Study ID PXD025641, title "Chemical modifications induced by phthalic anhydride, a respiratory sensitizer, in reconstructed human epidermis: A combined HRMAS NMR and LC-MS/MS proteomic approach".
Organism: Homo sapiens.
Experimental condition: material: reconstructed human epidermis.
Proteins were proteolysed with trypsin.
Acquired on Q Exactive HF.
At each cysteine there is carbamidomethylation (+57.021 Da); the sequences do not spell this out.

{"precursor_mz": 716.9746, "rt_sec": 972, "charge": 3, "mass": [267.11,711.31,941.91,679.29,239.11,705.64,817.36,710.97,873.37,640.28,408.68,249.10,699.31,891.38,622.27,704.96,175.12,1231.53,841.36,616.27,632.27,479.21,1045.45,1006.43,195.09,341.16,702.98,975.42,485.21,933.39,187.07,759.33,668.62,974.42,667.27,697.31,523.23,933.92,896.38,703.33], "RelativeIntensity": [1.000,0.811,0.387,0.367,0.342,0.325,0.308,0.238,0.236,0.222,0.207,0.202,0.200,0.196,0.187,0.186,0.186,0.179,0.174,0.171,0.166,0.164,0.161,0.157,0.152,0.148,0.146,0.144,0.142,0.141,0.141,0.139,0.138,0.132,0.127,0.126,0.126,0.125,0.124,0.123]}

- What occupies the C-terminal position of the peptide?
  It is glutamine (Q).

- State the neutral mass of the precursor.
  2147.902 Da, the result of (m/z minus 1.00728) times 3.

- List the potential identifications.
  {"HETTYGQTGEATGHGHSGHGQ": 0.99}

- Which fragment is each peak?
  187.07 y2-NH3; 195.09 int. GH; 239.11 a2; 249.10 b2-H2O; 267.11 b2; 341.16 y3; 408.68 y8++; 479.21 b9-H2O++; 485.21 y5; 523.23 y11++; 616.27 y13++; 622.27 y6; 632.27 b5; 667.27 b13++; 679.29 y7; 710.97 precursor-H2O+++; 711.31 precursor-NH3+++; 759.33 y16++; 817.36 b7; 873.37 y9; 891.38 y18++; 896.38 b18-NH3++; 933.39 y19-NH3++; 941.91 y19++; 974.42 y10; 975.42 b9; 1006.43 y20++; 1045.45 y11; 1231.53 y13

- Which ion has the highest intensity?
  For m/z 267.11, the assignment is b2: the first 2 residues (HE), charge 1+.

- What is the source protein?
  Filaggrin-2 (FLG2, Q5D862), residues 1388 to 1408.